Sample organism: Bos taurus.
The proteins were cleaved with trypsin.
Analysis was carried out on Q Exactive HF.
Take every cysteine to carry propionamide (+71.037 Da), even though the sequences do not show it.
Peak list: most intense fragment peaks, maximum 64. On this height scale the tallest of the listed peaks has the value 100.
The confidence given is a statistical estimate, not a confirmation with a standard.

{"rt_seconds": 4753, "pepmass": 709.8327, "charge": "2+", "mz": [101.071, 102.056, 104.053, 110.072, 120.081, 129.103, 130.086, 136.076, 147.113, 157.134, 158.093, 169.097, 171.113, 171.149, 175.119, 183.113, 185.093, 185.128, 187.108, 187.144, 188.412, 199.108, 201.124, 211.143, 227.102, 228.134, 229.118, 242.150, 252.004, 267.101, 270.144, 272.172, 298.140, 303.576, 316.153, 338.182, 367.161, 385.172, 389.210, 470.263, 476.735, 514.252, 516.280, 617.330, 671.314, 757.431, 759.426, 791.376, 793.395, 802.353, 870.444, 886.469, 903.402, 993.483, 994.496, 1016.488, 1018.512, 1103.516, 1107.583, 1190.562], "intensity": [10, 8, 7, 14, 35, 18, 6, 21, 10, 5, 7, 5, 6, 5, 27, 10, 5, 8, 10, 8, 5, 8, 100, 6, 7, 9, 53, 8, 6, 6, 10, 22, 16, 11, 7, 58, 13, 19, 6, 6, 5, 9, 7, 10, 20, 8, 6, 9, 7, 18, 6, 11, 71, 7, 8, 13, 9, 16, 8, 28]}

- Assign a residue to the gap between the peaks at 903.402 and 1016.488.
  The distance between the peaks is 113.086, which fits the residue mass of leucine or isoleucine (L/I), 113.084.

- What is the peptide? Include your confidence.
  DISSITMFADYR
How sure: near certain

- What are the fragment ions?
  104.053 [imm M], 120.081 [imm F], 136.076 [imm Y], 158.093 [y1-NH3], 175.119 [y1], 201.124 [a2], 229.118 [b2], 298.140 [b3-H2O], 316.153 [b3], 338.182 [y2], 385.172 [b4-H2O], 671.314 [y5], 802.353 [y6], 903.402 [y7], 1016.488 [y8], 1103.516 [y9], 1190.562 [y10]

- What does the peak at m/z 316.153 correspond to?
  The annotation at m/z 316.153 is b3, which stands for the first 3 residues (DIS), charge 1+.